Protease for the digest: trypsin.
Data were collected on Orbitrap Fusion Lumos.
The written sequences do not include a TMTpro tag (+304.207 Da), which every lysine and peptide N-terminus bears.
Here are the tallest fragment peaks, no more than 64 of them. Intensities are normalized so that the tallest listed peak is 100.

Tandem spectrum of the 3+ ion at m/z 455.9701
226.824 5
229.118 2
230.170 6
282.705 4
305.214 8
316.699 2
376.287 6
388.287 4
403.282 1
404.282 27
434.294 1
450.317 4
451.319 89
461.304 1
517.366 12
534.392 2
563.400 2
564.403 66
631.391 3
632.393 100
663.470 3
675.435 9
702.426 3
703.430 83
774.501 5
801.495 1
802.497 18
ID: VLDAVLK
Match probability: 99%
Modified residues: only the fixed ones
Matched intensity: 93%
Bonds covered: 6 of 6
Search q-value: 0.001
Measured neutral mass: 1364.888 Da
Order not shown by the fragments: none
Matched peaks: 632.393 [b(3)], 451.319 [y(1)], 703.430 [b(4)], 564.403 [y(2)], 404.282 [b(1)], 802.497 [b(5)], 517.366 [b(2)], 675.435 [a(4)], 305.214 [tag ion], 376.287 [a(1)], 774.501 [a(5)], 282.705 [y(2)++], 663.470 [y(3)], 229.118 [internal LD], 434.294 [y(1)-NH3]